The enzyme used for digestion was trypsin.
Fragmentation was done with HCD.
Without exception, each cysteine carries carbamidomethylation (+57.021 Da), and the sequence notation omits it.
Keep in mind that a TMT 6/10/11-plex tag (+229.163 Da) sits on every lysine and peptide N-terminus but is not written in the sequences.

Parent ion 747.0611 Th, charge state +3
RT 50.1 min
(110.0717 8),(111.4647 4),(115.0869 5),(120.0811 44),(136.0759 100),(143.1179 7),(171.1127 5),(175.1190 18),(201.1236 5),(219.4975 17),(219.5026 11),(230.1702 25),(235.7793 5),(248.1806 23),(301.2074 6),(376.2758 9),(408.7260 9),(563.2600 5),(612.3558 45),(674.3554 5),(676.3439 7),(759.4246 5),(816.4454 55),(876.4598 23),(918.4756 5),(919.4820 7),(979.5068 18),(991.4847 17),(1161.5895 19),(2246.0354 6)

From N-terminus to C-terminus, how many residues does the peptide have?
18 residues.

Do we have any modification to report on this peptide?
No.

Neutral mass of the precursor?
In daltons, 2238.161, from (m/z − 1.00728) × 3.

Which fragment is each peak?
ion	m/z
Y immonium	136.08
b6	816.45
b4	612.36
F immonium	120.08
tag ion	230.17
y7	876.46
y10	1161.59
b7	979.51
y1	175.12
y8	991.48
y5	676.34
int. GI-28	143.12
b1	301.21
int. GI	171.11
b5	759.42
y4	563.26
int. SI	201.12

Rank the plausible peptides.
APVDFGYVGIDSILEQMR (0.99)

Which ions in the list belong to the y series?
y1, y4, y5, y7, y8 and y10.

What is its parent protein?
Septin-9 (SEPTIN9, Q9UHD8), residues 272 to 289.

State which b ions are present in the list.
b1, b4, b5, b6 and b7.